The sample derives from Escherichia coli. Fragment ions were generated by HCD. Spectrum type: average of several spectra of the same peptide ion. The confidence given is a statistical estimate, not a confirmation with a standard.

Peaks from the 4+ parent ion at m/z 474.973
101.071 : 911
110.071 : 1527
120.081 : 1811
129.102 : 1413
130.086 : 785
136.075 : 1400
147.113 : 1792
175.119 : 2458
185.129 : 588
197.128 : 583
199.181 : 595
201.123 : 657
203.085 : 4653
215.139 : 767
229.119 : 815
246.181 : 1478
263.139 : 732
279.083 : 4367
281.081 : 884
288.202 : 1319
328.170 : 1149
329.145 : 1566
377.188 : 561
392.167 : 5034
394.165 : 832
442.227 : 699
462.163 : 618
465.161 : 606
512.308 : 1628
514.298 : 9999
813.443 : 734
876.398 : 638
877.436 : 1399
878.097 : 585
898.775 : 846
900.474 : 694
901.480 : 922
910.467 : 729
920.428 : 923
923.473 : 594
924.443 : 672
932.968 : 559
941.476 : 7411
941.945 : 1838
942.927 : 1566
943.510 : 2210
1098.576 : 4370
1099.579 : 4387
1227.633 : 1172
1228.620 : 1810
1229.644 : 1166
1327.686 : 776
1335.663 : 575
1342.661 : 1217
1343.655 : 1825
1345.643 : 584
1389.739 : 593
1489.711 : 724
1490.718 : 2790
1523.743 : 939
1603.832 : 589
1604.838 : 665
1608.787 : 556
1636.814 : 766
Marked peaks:
mz,ion
120.08,imm F
175.12,y1
279.08,b2
288.20,y2
328.17,b3-CH4SO
377.19,y13++++
392.17,b3
442.23,y8-NH3++
514.30,y4
813.44,y7
900.47,y8
Candidates:
1. M(+15.99)MLFDEP(+15.99)TSALDPELR 35%
2. MM(+15.99)LFDEP(+15.99)TSALDPELR 30%
3. M(+15.99)M(+15.99)LFDEPTSALDPELR 20%
These differ only in where the modification sits.
Protein's organism: Escherichia coli